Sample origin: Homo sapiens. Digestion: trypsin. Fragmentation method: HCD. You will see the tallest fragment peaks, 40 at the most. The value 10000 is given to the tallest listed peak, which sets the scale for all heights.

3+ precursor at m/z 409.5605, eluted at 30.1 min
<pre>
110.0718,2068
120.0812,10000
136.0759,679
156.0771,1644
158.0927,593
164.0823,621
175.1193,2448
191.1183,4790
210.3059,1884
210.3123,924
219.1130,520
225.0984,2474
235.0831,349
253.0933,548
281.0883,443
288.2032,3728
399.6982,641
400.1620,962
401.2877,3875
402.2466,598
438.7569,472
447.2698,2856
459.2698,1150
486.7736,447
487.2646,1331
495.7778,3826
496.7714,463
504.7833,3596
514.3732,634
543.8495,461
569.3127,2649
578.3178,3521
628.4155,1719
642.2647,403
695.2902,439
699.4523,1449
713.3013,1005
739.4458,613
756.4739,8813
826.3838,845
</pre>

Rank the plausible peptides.
AFN[+0.9840]HGANLILR
Confidence: secure

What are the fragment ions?
110.07 is Imm-H, 120.08 is Imm-F, 158.09 is y1-17, 175.12 is y1, 191.12 is a2, 219.11 is b2, 225.10 is internal N[+0.9840]H-28, 253.09 is internal N[+0.9840]H, 288.20 is y2, 400.16 is internal FN[+0.9840]H, 401.29 is y3, 438.76 is y8-17^2+, 447.27 is y8^2+, 504.78 is y9^2+, 514.37 is y4, 578.32 is y10^2+, 628.42 is y5, 695.29 is b7-18, 699.45 is y6, 713.30 is b7, 739.45 is y7-17, 756.47 is y7, 826.38 is b8

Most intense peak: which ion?
m/z 120.0812 is labelled Imm-F, which refers to the immonium ion of phenylalanine.

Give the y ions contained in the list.
y1, y2, y3, y4, y5, y6, y7, y8, y9 and y10.

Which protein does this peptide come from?
Zinc finger protein 251 (ZNF251, Q9BRH9), residues 546 to 556.

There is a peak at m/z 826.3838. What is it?
m/z 826.3838 is assigned as b8, that is, the first 8 residues (AFNHGANL), charge 1+.